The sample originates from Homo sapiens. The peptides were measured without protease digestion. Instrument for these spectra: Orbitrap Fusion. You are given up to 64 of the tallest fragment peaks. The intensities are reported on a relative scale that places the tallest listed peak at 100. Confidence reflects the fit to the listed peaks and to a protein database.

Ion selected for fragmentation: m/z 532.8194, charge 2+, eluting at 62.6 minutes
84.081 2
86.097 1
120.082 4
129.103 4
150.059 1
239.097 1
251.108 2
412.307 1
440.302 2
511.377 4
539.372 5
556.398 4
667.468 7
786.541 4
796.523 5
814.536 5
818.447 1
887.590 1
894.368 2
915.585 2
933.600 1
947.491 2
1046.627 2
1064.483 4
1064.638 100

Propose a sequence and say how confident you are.
RLAVVKFTM
Confidence: 99%

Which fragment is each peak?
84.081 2 Imm-K-NH3
86.097 1 Imm-L/I
120.082 4 Imm-F
129.103 4 n/a
150.059 1 y1
239.097 1 n/a
251.108 2 y2
412.307 1 a4
440.302 2 b4
511.377 4 a5
539.372 5 b5
556.398 4 n/a
667.468 7 b6
786.541 4 a7
796.523 5 b7-H2O
814.536 5 b7
818.447 1 n/a
887.590 1 a8
894.368 2 n/a
915.585 2 b8
933.600 1 n/a
947.491 2 n/a
1046.627 2 n/a
1064.483 4 n/a
1064.638 100 p

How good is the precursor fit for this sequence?
With a calculated m/z of 532.8179, the error comes to +2.8 ppm.

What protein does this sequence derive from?
Thioredoxin-like protein 1 (TXNL1, O43396), residues 23 to 31.

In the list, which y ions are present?
y1 and y2.

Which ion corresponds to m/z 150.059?
Peak at m/z 150.059, assigned y1: the last residue (M), charge 1+.